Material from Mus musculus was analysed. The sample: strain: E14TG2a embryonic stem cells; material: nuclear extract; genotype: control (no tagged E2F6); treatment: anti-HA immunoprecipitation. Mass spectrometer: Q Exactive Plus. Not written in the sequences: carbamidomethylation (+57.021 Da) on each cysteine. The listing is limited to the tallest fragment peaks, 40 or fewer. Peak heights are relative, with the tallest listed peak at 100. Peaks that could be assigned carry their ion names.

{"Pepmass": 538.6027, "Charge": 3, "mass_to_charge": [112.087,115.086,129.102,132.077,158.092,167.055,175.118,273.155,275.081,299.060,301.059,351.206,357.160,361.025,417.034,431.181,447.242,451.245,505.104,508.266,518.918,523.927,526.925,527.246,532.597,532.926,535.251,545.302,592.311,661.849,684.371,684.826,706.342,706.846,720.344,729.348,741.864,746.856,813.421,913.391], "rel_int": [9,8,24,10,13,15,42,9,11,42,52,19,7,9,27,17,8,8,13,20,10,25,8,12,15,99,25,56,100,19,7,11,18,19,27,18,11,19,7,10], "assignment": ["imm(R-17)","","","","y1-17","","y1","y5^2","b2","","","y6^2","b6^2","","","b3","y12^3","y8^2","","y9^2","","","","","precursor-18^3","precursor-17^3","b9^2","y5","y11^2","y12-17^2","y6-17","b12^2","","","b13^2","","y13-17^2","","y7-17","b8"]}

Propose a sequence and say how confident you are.
NCRPANAERPTTAR
Chance of being right: 0.99
Alternatives: none